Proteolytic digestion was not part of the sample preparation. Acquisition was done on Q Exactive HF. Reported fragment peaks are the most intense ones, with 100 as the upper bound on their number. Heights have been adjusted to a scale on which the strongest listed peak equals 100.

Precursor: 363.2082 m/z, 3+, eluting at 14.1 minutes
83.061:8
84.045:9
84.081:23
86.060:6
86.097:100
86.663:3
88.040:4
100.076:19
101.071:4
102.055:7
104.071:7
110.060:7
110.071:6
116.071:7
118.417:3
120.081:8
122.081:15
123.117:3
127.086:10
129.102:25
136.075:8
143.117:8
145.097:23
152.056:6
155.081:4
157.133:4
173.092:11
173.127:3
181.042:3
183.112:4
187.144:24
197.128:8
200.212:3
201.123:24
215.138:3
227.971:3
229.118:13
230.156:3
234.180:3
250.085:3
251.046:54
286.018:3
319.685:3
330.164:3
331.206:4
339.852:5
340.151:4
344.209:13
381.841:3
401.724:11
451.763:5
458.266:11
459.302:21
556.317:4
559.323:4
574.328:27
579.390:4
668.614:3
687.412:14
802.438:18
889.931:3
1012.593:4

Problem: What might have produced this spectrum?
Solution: ATLDIDGVRK
Confidence in the match: firm

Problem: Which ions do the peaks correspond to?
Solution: y4+ 459.302 | y4++ 230.156 | y5+ 574.328 | y6+ 687.412 | y6++ 344.209 | y7+ 802.438 | y7++ 401.724 | y8++ 458.266 | b2+ 173.092 | y1-H2O+ 129.102 | y5-H2O+ 556.317 | b2-H2O+ 155.081 | a2+ 145.097 | internal TLD 330.164 | immonium K-NH3 84.081 | immonium L/I 86.097 | immonium D 88.040

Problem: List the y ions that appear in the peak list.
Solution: y4, y5, y6, y7 and y8.

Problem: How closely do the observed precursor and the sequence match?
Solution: m/z (calc) = 363.2084; error = -0.5 ppm.